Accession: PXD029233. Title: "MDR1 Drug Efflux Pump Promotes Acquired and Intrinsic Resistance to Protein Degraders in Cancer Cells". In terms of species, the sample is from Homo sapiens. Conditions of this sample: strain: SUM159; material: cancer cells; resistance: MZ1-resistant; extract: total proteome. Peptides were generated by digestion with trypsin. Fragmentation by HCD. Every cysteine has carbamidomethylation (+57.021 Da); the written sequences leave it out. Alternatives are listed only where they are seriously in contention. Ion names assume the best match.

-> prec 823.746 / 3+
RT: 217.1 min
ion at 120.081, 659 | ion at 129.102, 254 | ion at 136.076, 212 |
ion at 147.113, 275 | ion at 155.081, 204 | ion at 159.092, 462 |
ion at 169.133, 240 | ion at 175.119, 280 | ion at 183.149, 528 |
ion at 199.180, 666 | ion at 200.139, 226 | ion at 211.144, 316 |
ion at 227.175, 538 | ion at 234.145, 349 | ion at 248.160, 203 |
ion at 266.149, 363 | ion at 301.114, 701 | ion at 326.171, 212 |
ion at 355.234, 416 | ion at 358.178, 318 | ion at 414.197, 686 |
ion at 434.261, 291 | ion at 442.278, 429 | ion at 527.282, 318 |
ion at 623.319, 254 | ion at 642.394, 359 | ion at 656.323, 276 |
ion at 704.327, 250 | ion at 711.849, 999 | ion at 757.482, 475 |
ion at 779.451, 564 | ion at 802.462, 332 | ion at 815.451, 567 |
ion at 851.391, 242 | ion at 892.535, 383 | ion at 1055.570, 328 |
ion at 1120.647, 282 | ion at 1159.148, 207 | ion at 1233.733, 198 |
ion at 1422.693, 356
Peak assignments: 120.081 = imm(F); 129.102 = y1-H2O; 147.113 = y1; 248.160 = y2; 704.327 = b6; 711.849 = y12²⁺; 851.391 = b7; 1422.693 = y12
Likeliest peptide: SM(ox)EQIVFPVPGICQFLTEETK
Chance of being right: 0.90
Molecular formula: C110H173N25O35S2 | Matched intensity: 21% | Bonds covered: 5 of 20 | Source protein: Inositol 1,4,5-trisphosphate-gated calcium channel ITPR3 (ITPR3, Q14573) | Protein's organism: Homo sapiens